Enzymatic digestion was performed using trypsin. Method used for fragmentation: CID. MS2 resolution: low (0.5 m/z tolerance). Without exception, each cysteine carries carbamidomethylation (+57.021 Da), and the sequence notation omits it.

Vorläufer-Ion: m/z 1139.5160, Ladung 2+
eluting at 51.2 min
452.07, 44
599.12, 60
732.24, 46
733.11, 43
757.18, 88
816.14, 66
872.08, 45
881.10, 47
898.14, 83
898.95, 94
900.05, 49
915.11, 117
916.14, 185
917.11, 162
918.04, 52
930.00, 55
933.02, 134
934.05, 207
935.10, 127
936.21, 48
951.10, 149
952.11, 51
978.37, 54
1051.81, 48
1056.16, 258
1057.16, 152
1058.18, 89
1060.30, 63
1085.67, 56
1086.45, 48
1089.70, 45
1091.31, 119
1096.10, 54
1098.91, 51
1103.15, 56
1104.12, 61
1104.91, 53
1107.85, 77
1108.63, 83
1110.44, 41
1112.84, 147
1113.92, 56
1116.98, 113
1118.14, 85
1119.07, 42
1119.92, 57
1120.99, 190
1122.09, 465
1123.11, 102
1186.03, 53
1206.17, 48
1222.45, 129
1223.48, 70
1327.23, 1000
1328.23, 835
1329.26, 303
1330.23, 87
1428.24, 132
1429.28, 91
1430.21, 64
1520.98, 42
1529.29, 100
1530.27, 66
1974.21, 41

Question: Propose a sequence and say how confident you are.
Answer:
1. SAFNNNTTTPSSPSDSAFFGTK: 99%

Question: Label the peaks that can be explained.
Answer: 1327.23 y13, 1328.23 y13 iso1, 1056.16 y10, 934.05 b9-NH3, 1057.16 y10 iso1, 951.10 b9, 933.02 b9-H2O, 1428.24 y14, 1222.45 b12, 935.10 b9-NH3 iso1, 1529.29 y15, 1429.28 y14 iso1, 757.18 y7, 1223.48 b12 iso1, 1530.27 y15 iso1, 1060.30 y20 2+, 599.12 y5, 952.11 b9 iso1, 872.08 y8, 452.07 y4

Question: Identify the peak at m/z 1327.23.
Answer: m/z 1327.23 corresponds to y13, i.e. the last 13 residues (PSSPSDSAFFGTK), charge 1+.

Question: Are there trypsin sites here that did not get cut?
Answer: Zero.